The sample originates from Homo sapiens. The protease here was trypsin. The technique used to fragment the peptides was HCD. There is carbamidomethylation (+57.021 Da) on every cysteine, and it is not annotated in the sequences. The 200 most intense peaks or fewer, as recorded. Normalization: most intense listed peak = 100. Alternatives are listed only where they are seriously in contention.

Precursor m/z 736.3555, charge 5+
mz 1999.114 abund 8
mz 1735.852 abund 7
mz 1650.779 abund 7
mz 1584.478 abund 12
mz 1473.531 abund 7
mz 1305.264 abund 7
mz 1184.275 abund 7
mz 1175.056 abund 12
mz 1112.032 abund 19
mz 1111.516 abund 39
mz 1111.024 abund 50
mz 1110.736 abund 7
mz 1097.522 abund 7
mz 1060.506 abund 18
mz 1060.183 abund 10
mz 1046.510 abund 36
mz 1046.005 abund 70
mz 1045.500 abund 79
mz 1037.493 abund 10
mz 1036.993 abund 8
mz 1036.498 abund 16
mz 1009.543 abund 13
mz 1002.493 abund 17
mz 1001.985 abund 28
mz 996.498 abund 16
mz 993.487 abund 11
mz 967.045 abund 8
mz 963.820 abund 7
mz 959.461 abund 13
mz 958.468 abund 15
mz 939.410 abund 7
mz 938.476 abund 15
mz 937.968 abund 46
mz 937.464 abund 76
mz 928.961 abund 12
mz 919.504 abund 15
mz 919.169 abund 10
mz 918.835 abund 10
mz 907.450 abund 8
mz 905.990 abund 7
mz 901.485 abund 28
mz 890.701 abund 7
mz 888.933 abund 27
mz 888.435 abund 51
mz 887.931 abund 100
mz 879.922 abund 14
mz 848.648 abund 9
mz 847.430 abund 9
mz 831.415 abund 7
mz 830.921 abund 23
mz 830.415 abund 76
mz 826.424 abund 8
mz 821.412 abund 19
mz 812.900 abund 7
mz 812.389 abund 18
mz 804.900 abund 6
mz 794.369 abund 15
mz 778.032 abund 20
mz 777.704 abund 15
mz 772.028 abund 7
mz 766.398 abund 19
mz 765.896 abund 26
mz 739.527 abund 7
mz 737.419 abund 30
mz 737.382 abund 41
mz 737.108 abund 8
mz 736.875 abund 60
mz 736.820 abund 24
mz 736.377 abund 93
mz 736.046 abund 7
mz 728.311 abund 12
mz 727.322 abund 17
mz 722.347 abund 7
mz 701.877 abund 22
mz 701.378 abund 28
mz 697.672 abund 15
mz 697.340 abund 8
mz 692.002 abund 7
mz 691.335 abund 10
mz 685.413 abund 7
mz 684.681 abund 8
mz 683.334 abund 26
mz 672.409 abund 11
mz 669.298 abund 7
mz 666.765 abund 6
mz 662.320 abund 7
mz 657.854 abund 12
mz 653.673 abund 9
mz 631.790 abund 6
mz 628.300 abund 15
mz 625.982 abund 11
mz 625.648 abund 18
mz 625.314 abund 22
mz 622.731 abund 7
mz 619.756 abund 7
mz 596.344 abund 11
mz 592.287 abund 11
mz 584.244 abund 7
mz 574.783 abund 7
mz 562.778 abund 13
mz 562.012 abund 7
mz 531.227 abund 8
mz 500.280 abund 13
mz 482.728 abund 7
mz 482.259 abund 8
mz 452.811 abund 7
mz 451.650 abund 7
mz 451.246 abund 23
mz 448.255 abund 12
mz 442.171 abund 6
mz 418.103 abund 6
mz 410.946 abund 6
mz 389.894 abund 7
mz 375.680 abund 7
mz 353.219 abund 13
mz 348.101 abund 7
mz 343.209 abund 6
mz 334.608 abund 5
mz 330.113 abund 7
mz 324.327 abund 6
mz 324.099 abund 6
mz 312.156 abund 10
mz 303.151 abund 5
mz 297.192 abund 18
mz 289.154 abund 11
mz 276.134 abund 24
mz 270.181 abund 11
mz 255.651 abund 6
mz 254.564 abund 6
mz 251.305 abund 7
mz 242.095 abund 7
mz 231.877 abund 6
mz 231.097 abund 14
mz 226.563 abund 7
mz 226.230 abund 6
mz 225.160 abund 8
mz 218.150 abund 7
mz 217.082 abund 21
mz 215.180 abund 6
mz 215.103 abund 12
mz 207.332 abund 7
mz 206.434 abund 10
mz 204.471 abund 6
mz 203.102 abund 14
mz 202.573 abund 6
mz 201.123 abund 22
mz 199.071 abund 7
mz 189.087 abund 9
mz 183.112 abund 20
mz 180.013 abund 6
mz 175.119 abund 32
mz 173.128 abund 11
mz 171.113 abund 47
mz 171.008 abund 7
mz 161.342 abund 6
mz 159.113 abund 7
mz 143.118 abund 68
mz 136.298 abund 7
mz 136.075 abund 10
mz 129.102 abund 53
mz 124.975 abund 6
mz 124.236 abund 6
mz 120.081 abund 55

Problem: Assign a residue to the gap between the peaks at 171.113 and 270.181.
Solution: That is a gap of 99.068, so it matches valine (V) (residue mass 99.068).

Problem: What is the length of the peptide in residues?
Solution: 33 residues.

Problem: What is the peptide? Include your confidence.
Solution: AVVTEPAKGEEAFQMSEVDEESGLKDSEPERKR [99%]

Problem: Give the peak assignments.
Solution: imm F 120.081; a(2) 143.118; b(2) 171.113; int. VT-CO 173.128; y(1) 175.119; int. VT-H2O 183.112; int. SE-CO 189.087; int. SE-H2O 199.071; int. VT 201.123; int. TE-CO 203.102; int. VD 215.103; int. SE 217.082; int. TE 231.097; b(3) 270.181; int. FQ 276.134; int. PAK 297.192; y(5)^2+ 343.209; b(4)-H2O 353.219; y(7)^2+ 451.246; b(5)-H2O 482.259; y(15)^3+ 592.287; y(16)^3+ 625.314; y(16)^3+ M+1 625.648; y(16)^3+ M+2 625.982; y(11)^2+ 657.854; y(5) 685.413; y(18)^3+ 697.340; y(18)^3+ M+1 697.672; y(12)^2+ 701.378; y(12)^2+ M+1 701.877; y(13)^2+ 765.896; y(13)^2+ M+1 766.398; y(14)-H2O^2+ 821.412; y(14)^2+ 830.415; y(14)^2+ M+1 830.921; y(15)^2+ 887.931; y(15)^2+ M+1 888.435; y(15)^2+ M+2 888.933; y(7) 901.485; y(16)-NH3^2+ 928.961; y(16)^2+ 937.464; y(16)^2+ M+1 937.968; y(16)^2+ M+2 938.476; y(17)-NH3^2+ 993.487; y(17)^2+ 1001.985; y(17)^2+ M+1 1002.493; y(18)-H2O^2+ 1036.498; y(18)-H2O^2+ M+1 1036.993; y(18)-H2O^2+ M+2 1037.493; y(18)^2+ 1045.500; y(18)^2+ M+1 1046.005; y(18)^2+ M+2 1046.510; y(28)^3+ 1060.183; y(19)^2+ 1111.024; y(19)^2+ M+1 1111.516; y(20)^2+ 1175.056